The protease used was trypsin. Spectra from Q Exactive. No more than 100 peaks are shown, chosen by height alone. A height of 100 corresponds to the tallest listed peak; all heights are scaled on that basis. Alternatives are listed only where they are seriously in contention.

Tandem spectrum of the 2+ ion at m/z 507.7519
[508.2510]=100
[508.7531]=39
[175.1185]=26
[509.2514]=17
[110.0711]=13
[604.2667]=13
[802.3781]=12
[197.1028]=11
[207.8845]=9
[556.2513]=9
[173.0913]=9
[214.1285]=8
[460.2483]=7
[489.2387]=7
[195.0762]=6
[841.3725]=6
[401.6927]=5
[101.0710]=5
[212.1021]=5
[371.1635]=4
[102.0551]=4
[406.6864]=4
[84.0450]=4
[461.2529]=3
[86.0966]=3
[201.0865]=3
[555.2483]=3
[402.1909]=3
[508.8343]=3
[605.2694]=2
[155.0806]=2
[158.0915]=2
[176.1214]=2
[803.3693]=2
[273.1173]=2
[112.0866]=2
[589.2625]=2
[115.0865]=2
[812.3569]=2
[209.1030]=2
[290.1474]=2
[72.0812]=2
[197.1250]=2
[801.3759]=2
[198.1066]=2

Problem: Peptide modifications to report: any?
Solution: Nope.

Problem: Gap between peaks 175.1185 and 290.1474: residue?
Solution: Observed difference: 115.0289. Matching residue: aspartate (D). Residue mass: 115.0269.

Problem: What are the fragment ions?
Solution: 175.1185 is y1; 197.1028 is b2-NH3; 214.1285 is b2; 460.2483 is y4; 212.1021 is b4-NH3²⁺; 102.0551 is E immonium; 84.0450 is E-H2O immonium; 461.2529 is y4 isotope; 555.2483 is b5; 158.0915 is y1-NH3; 176.1214 is y1 isotope; 273.1173 is y2-NH3; 112.0866 is R-NH3 immonium; 290.1474 is y2; 72.0812 is V immonium; 801.3759 is y7; 198.1066 is b2-NH3 isotope

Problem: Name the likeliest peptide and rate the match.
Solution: GRPEDAVDR
Estimated confidence: very high

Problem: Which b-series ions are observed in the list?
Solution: b2 and b5.

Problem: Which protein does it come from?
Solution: Microsomal epoxide hydrolase (RAM_40085, A0A9R0UD15), residues 263 to 271.

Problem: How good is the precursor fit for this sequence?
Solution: Theoretical m/z 507.7518; mass error +0.2 ppm.